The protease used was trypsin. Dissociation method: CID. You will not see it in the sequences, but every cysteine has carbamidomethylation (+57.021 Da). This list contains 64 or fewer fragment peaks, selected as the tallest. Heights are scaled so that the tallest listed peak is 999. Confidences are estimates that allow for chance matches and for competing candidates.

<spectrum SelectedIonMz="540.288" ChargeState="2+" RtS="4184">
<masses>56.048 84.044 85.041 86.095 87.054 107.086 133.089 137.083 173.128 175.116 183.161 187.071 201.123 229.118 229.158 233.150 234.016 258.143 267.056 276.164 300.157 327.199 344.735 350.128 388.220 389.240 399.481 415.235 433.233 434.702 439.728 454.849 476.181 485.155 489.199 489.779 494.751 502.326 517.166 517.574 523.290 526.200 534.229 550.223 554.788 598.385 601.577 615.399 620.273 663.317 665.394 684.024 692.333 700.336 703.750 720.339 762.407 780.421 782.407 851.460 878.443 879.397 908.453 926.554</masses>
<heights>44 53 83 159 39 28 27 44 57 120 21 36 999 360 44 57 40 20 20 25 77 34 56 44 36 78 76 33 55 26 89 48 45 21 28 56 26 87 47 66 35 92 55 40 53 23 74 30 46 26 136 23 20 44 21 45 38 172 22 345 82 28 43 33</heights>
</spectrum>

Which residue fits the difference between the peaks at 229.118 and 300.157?
Spacing 71.039 -> alanine (A), residue mass 71.037.

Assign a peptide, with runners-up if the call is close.
DIADYLITR (very strong)

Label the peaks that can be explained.
86.095 is immonium L/I; 175.116 is y1+; 187.071 is int AD; 201.123 is a2+; 229.118 is b2+; 276.164 is y2+; 300.157 is b3+; 502.326 is y4+; 665.394 is y5+; 762.407 is y6-H2O+; 780.421 is y6+; 851.460 is y7+

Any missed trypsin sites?
No, none.